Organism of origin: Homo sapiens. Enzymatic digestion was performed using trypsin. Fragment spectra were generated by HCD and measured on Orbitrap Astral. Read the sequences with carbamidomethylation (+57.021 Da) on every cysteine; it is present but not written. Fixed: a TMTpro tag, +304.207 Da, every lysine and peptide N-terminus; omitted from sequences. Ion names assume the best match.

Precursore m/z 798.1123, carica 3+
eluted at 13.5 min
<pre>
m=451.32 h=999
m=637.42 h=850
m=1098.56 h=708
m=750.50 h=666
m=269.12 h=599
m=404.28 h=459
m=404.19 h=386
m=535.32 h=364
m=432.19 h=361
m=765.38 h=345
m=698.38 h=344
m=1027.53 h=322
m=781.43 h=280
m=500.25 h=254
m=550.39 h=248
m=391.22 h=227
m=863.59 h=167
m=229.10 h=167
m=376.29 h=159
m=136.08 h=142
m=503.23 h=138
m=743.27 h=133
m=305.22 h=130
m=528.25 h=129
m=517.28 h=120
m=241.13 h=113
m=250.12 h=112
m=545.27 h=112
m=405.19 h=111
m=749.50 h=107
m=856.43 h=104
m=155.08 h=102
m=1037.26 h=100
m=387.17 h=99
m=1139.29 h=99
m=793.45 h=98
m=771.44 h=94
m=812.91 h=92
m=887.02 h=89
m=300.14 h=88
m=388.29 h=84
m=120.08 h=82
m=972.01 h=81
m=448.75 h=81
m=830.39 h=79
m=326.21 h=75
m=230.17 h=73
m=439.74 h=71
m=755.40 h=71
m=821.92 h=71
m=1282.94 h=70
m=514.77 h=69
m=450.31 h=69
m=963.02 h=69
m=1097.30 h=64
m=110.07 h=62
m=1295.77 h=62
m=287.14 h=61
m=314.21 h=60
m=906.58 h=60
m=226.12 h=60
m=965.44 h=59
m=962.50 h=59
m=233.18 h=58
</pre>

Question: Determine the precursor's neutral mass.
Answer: The m/z less the proton mass (1.00728), all multiplied by 3, is 2391.315 Da.

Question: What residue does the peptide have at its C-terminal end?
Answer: Lysine (K)

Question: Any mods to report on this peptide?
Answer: Negative.

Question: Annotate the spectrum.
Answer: 136.08: immonium Y, 155.08: int. PG, 226.12: int. APG, 229.10: int. PM, 269.12: int. PGN, 300.14: int. PMA, 314.21: int. LIS, 376.29: a(1), 404.28: b(1), 432.19: int. PGNY, 451.32: y(1), 535.32: b(2), 545.27: int. PGNYL, 550.39: y(2), 637.42: y(3), 698.38: b(3), 750.50: y(4), 781.43: b(4)-H2O, 863.59: y(5), 1027.53: b(6), 1098.56: b(7)

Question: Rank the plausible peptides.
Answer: VMYTPMAPGNYLISVK, secure

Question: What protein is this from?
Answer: Filamin-B (FLNB, O75369), residues 2440 to 2455.

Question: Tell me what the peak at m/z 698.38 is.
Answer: m/z 698.38 is identified as b(3), representing the first 3 residues (VMY), charge 1+.

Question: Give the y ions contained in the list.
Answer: y1, y2, y3, y4 and y5.

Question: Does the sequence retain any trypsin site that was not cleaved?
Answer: Zero missed sites.